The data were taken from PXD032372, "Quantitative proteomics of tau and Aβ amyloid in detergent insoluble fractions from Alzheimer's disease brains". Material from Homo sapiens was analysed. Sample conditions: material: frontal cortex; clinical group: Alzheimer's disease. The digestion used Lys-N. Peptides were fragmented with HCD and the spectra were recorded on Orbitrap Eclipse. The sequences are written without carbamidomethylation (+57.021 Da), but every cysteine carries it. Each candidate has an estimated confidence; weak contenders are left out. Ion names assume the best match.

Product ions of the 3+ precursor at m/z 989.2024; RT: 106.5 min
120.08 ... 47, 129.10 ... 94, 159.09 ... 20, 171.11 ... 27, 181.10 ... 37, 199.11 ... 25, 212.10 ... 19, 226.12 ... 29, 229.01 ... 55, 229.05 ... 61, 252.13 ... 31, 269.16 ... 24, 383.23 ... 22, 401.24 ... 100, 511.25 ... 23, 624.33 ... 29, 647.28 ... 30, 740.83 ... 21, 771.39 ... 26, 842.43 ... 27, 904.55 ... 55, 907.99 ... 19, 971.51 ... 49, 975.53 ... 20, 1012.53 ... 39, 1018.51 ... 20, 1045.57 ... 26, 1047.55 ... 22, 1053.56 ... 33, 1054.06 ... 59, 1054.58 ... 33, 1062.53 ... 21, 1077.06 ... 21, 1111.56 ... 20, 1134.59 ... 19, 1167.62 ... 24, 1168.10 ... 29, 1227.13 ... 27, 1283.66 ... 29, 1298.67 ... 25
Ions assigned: 120.08 [Imm-F], 383.23 [y4-18], 401.24 [y4], 511.25 [int(PNIGE)], 624.33 [int(PNIGEL)], 771.39 [b7], 842.43 [b8], 971.51 [b18^2+], 1012.53 [b10], 1053.56 [y20-18^2+], 1054.06 [y20-17^2+], 1077.06 [b20^2+]
Proposed peptide: KEGLDEVAGIINDAKFIQPNIGELPTAL
P(correct): 0.60
Other candidates: none found